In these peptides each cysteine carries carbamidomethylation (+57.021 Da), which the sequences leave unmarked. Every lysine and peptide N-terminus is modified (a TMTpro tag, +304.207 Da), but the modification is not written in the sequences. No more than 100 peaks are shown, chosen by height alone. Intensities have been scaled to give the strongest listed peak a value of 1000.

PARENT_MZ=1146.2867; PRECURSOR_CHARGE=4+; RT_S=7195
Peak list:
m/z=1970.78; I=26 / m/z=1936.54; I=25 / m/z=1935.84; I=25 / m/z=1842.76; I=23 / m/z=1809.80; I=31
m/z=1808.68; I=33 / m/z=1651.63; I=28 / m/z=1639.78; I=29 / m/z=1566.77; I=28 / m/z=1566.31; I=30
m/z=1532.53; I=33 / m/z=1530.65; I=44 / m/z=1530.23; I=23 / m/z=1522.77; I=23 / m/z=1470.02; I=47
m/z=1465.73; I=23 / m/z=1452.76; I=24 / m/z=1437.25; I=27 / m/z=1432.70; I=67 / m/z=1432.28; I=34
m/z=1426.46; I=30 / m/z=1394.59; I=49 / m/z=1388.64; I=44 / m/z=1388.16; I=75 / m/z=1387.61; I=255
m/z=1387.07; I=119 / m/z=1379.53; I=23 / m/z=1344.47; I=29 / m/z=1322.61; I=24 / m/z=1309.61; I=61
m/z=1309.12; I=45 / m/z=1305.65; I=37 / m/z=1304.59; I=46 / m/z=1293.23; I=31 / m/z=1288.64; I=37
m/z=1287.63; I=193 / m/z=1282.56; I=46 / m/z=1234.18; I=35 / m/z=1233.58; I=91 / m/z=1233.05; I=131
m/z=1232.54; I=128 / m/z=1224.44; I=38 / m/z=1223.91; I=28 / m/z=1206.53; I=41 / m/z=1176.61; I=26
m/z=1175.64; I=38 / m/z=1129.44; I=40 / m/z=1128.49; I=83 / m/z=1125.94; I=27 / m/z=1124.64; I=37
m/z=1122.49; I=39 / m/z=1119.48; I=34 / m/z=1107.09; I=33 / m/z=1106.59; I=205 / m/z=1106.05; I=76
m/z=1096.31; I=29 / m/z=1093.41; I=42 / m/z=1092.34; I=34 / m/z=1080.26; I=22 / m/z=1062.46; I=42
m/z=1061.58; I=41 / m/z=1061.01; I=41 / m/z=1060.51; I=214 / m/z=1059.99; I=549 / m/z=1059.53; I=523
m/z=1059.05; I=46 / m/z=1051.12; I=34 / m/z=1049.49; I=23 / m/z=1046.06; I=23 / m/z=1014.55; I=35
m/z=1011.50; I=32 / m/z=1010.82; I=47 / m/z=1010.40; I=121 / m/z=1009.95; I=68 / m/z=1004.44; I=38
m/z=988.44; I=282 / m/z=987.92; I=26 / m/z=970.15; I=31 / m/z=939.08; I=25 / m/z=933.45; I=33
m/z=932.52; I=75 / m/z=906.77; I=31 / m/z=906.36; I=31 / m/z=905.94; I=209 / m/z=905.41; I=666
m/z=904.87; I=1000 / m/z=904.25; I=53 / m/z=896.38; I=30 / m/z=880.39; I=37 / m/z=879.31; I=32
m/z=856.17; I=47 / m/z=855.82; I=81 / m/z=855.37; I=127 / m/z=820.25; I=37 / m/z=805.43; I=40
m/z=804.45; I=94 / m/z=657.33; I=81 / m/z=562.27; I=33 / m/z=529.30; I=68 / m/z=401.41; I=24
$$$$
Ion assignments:
| m/z | ion |
|---|---|
| 401.41 | y3 +LLR |
| 529.30 | y4 +Q |
| 657.33 | y5 +Q |
| 804.45 | y6 +F |
| 932.52 | y7 +Q |
| 1175.64 | y9 +NE |
| 1304.59 | y10 +E |
| 1522.77 | y12 +AM[Oxidation] |
| 1233.05 | y20(2+) |
| 1387.61 | y23(2+) +PLV |
| 562.27 | b3 +AAD |
| 1206.53 | b8 |
| 855.37 | b13(2+) |
| 1808.68 | b14 +V |
| 904.87 | b14(2+) |
| 1010.40 | b16(2+) +PL |
| 1059.99 | b17(2+) +V |
| 1465.73 | b24(2+) |
| 1530.23 | b25(2+) +E |
| 1287.63 | y10-NH3 |
| 805.43 | y6+i |
| 933.45 | y7+i |
| 1176.61 | y9+i |
| 1288.64 | y10-NH3+i |
| 1305.65 | y10+i |
| 1809.80 | b14+i |
Sequence: AADDREEDGCSQAVPLVPLTEENEEAM[Oxidation]ENEQFQQLLR selected as M+1
Estimated confidence: 65%
Could also be: AADDREEDGCSQAVPLVPLTEEN[Deamidated]EEAM[Oxidation]ENEQFQQLLR, probability 10%; AADDREEDGCSQAVPLVPLTEENEEAM[Oxidation]EN[Deamidated]EQFQQLLR, probability 10%
Observed mass: 4581.118 Da (M+1 peak)

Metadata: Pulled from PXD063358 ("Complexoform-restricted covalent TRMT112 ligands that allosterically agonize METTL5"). Sample species: Homo sapiens. Chemical proteomic (activity-based protein profiling) study of bicyclopyrrolidine acrylamide stereoprobes to find proteins they engage stereoselectively in human cancer cells, leading to a TRMT112 ligand that acts only in the METTL5 complex. These runs are fractions of one TMT multiplex from protein-directed ABPP in Ramos cells pretreated with non-alkyne competitors or DMSO and then with stereomatched alkyne probes. Experimental condition: strain: Ramos; material: cells; extract: streptavidin enrichment of probe-labelled proteins (protein-directed ABPP); method: TMT multiplex, MS3, Orbitrap; multiplexed conditions: DMSO or competitors FWG-1A, FWG-1B, FWG-2A, FWG-2B (50 µM, 3 h) followed by alkyne probes FWG-3A, FWG-3B, FWG-4A, FWG-4B (10 µM, 1 h); fraction: 04. The protein sample was treated with trypsin for digestion. MS/MS fragmentation: CID. Fragment masses are of low resolution, good to about 0.5 m/z.